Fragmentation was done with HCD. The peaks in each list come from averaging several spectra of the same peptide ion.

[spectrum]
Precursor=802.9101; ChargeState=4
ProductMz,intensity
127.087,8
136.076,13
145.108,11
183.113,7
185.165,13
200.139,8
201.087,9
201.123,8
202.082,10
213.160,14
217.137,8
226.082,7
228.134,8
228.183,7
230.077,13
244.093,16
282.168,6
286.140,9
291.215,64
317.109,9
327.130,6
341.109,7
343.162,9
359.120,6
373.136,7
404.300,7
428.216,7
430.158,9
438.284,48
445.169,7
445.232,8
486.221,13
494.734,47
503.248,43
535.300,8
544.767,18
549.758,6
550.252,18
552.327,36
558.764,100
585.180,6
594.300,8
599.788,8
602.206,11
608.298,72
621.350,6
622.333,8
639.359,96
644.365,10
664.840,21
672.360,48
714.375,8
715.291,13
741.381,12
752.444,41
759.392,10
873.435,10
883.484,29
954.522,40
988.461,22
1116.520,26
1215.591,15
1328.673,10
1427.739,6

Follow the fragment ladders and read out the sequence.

The precursor, m/z 802.9101 with charge state 4+, has neutral mass 3207.611 Da.

y series | from C-terminus | start H2O + H+ (19.018):
y1 291.215: +272.197 = K(+144.10)
y2 438.284: +147.069 = F
y3 552.327: +114.043 = N
y4 639.359: +87.032 = S
y5 752.444: +113.085 = L/I
y6 883.484: +131.040 = M
y7 954.522: +71.038 = A
Subtract the last y ion from the whole peptide (MH+): 2254.10 = a stretch that the mass alone does not identify

b ladder, read from the N-terminal end, beginning with a proton (1.007):
b1 282.168: +281.161 = H with the terminal +144.10
b2 445.232: +163.064 = Y
b4 672.360: +227.128 = a gap that could be A + R, or L/I + N, or Q + V
b5 759.392: +87.032 = S
b6 873.435: +114.043 = N
b7 988.461: +115.026 = D
b8 1116.520: +128.059 = Q
b9 1215.591: +99.071 = V
b10 1328.673: +113.082 = L/I
b11 1427.739: +99.066 = V

b 1427.739 plus y 954.522 differs from the neutral mass plus two protons by 827.36 = a stretch that the mass alone does not identify

From these steps alone: [iTRAQ4plex]-HY[227.128 Da]SNDQVLV[827.36 Da]AMLSNFK[iTRAQ4plex]. Mass does not tell L from I, so L stands for either.

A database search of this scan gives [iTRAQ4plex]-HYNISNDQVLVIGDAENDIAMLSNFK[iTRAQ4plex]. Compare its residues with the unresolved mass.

NI accounts for the 227.128 gap (calc. 227.127).
IGDAENDI accounts for the 827.36 gap (calc. 827.366).
Calculated mass 3207.611 Da; observed 3207.611 Da.

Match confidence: confident
Interpreted peaks:
- 558.764: b8(2+)
- 639.359: y4
- 608.298: b9(2+)
- 291.215: y1
- 672.360: b4
- 438.284: y2
- 494.734: b7(2+)
- 752.444: y5
- 954.522: y7
- 552.327: y3
- 883.484: y6
- 1116.520: b8
- 988.461: b7
- 664.840: b10(2+)
- 550.252: b8-NH3(2+)
- 244.093: internal-DQ
- 1215.591: b9
- 213.160: internal-VL
- 136.076: Imm-Y
- 486.221: b7-NH3(2+)
- 230.077: internal-ND
- 185.165: internal-VL-CO
- 741.381: b5-H2O
- 145.108: whole tag
- 873.435: b6
- 759.392: b5
- 202.082: internal-SN
- 644.365: a4
- 1328.673: b10
- 286.140: internal-IGD
- 201.087: internal-AE
- 430.158: internal-DAEN
- 343.162: internal-DQV
- 317.109: internal-SND
- 599.788: b9-NH3(2+)
- 228.134: internal-NI
- 201.123: internal-IS
- 535.300: y3-NH3
- 714.375: b11(2+)
- 445.232: b2
- 200.139: internal-NI-CO
- 622.333: y4-NH3
- 373.136: internal-GDAE
- 445.169: internal-SNDQ
- 341.109: internal-END-H2O
- 428.216: b6-H2O(2+)
- 183.113: internal-IS-H2O
- 549.758: b8-H2O(2+)
- 359.120: internal-END
- 1427.739: b11
- 282.168: b1
- 621.350: y4-H2O